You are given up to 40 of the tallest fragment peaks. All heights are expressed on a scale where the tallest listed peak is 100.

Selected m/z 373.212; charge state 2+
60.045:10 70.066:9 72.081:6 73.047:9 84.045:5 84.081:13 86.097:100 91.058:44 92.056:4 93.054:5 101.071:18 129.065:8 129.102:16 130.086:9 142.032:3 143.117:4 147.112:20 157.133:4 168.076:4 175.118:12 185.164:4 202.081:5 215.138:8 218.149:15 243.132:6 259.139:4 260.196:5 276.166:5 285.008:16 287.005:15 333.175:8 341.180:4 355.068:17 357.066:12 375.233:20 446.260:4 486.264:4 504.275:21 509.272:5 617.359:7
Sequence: GALEVTR
Assignment confidence: near certain
Also possible: n/a
PTMs: none
Chemical formula: C31H56N10O11
Theoretical neutral mass: 744.4130 Da
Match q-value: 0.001
Neutral mass: 744.409 Da
Fragment assignments:
60.045 10 n/a
70.066 9 n/a
72.081 6 Imm-V
73.047 9 n/a
84.045 5 Imm-E-H2O
84.081 13 n/a
86.097 100 Imm-L/I
91.058 44 n/a
92.056 4 n/a
93.054 5 n/a
101.071 18 a2
129.065 8 b2
129.102 16 n/a
130.086 9 n/a
142.032 3 n/a
143.117 4 n/a
147.112 20 n/a
157.133 4 n/a
168.076 4 n/a
175.118 12 y1
185.164 4 n/a
202.081 5 n/a
215.138 8 internal LE-CO
218.149 15 n/a
243.132 6 internal LE
259.139 4 y2-NH3
260.196 5 n/a
276.166 5 y2
285.008 16 n/a
287.005 15 n/a
333.175 8 n/a
341.180 4 n/a
355.068 17 n/a
357.066 12 n/a
375.233 20 y3
446.260 4 n/a
486.264 4 y4-H2O
504.275 21 y4
509.272 5 n/a
617.359 7 y5

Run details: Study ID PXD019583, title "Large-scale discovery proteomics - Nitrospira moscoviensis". Sample species: Nitrospira moscoviensis. Experimental condition: run type: fraction series; strain: M-1; genome: NZ_CP011801.1; material: cells; medium: NOB mineral salts medium with nitrite; setting: membrane bioreactor, steady state; extract: soluble protein fraction, high pH reversed-phase fractionated; fraction: high pH fraction 2. Enzyme: trypsin. Tandem mass spectra were obtained on Q Exactive.